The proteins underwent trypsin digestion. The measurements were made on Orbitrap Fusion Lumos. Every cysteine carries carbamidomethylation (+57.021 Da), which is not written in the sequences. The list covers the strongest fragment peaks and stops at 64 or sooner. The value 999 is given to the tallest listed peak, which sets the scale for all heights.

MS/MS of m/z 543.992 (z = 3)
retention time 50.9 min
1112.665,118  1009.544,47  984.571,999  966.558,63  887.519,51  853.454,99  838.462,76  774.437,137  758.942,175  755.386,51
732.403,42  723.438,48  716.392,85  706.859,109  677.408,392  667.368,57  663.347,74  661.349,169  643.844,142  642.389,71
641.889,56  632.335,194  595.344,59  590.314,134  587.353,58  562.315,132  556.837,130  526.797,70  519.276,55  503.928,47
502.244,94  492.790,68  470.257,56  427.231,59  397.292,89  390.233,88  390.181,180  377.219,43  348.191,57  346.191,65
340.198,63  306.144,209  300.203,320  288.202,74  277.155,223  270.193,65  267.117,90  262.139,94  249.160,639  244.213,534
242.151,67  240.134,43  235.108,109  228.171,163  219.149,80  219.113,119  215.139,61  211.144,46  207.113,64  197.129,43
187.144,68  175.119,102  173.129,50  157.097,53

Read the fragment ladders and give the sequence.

Converting the precursor at m/z 543.992 (3+) to neutral mass gives 1628.954 Da.

We read the y series from the C-terminus, starting from water plus a proton (19.018):
y2 262.139: +243.121 = a gap consistent with D + K, or R + S
y3 390.233: +128.094 = K
y4 519.276: +129.043 = E
y5 590.314: +71.038 = A
y6 661.349: +71.035 = A
y7 774.437: +113.088 = L/I
y8 887.519: +113.082 = L/I
y9 984.571: +97.052 = P
y10 1112.665: +128.094 = K
Whole peptide (MH+) minus the last y ion: 517.30 = residues left unassigned

From a start of one proton (1.007), the b ions read from the N-terminal end:
b2 277.155: +276.148 = a gap consistent with L/I + Y
b3 348.191: +71.036 = A

From b 348.191, y 1112.665 and the neutral mass: 170.11 = a gap consistent with A + V, or G + L/I

So far the sequence reads [gap 276.148]A[gap 170.11]KPLLAAEK[gap 243.121], with masses in place of the unread parts. L is written for L/I.

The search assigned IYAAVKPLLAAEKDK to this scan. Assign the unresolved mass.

The gap of 276.148 is IY, calculated 276.147.
The gap of 170.11 is AV, calculated 170.106.
The gap of 243.121 is DK, calculated 243.122.
The peptide's calculated mass is 1628.950 Da.

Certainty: very strong, 99%
Peak annotations:
262.14,y(2)+
390.23,y(3)+
519.28,y(4)+
590.31,y(5)+
661.35,y(6)+
774.44,y(7)+
887.52,y(8)+
984.57,y(9)+
492.79,y(9)++
1112.67,y(10)+
556.84,y(10)++
641.89,y(12)++
677.41,y(13)++
758.94,y(14)++
277.16,b(2)+
348.19,b(3)+
966.56,y(9)-H2O+
249.16,a(2)+
207.11,internal YA-CO
211.14,internal PL
228.17,internal VK
235.11,internal YA
242.15,internal AAV
306.14,internal YAA
595.34,internal PLLAAE
642.39,y(12)++ isotope